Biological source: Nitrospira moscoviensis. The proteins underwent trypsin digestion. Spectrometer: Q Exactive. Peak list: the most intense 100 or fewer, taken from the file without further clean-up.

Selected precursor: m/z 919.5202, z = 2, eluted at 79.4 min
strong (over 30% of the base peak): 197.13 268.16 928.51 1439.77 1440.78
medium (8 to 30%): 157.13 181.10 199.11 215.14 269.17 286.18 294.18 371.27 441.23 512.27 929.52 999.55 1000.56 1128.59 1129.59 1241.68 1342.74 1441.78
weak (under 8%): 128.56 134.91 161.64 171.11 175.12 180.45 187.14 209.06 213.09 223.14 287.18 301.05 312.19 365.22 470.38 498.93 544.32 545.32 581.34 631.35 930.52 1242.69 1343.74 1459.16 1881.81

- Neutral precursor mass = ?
  Mass (neutral) 1837.026 Da, computed as (m/z − 1.00728) × 2.

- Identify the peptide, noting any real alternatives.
  LTAIPTLEAPSLSVAGAAR
Confidence: confident

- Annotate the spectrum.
  171.11 = int. VA | 175.12 = y1 | 181.10 = int. PT-18 | 187.14 = a2 | 197.13 = b2-18 | 199.11 = int. PT | 215.14 = b2 | 268.16 = b3-18 | 269.17 = b3-18 iso1 | 286.18 = b3 | 294.18 = int. IPT-18 | 312.19 = int. IPT | 441.23 = int. PTLE | 512.27 = int. PTLEA | 544.32 = y6 | 545.32 = y6 iso1 | 631.35 = y7 | 928.51 = y10 | 929.52 = y10 iso1 | 930.52 = y10 iso2 | 999.55 = y11 | 1000.56 = y11 iso1 | 1128.59 = y12 | 1129.59 = y12 iso1 | 1241.68 = y13 | 1242.69 = y13 iso1 | 1439.77 = y15 | 1440.78 = y15 iso1 | 1441.78 = y15 iso2